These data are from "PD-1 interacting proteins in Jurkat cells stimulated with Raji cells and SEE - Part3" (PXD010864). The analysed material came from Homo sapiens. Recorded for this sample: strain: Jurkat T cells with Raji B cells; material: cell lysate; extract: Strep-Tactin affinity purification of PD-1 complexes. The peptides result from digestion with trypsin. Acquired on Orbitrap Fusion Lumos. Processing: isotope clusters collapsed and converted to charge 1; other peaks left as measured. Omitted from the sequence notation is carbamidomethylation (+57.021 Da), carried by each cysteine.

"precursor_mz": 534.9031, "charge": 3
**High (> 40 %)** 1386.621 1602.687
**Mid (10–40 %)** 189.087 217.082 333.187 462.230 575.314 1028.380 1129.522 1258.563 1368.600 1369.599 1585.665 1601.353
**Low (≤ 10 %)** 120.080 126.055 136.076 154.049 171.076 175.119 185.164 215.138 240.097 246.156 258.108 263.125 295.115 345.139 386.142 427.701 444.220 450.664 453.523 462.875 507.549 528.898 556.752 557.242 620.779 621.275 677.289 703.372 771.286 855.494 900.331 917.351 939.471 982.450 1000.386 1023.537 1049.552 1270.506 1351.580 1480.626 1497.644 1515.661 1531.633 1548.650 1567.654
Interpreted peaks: [(120.080, "imm F"), (175.119, "y1"), (189.087, "a2"), (217.082, "b2"), (240.097, "internal-EQ-H2O"), (246.156, "y2"), (258.108, "internal-EQ"), (333.187, "y3"), (345.139, "b3"), (427.701, "y7(2+)"), (444.220, "y4-H2O"), (462.230, "y4"), (462.875, "y11(3+)"), (528.898, "parent-H2O(3+)"), (556.752, "y9-NH3(2+)"), (575.314, "y5"), (620.779, "y10-H2O(2+)"), (621.275, "y10-NH3(2+)"), (703.372, "y6"), (900.331, "b7"), (982.450, "y8"), (1028.380, "b8"), (1129.522, "y9"), (1258.563, "y10"), (1270.506, "b10"), (1368.600, "y11-H2O"), (1369.599, "y11-NH3"), (1386.621, "y11"), (1497.644, "y12-H2O"), (1515.661, "y12"), (1602.687, "parent")]
Likeliest peptide: SEQEFQEQLESAR with a sodium ion in place of a proton (+21.982 Da) (unlocalised) (confidence 0.90)
Source protein: Methylcrotonoyl-CoA carboxylase subunit alpha, mitochondrial (MCCC1, Q96RQ3)
Residues: 220-232
Precursor neutral mass: 1601.687 Da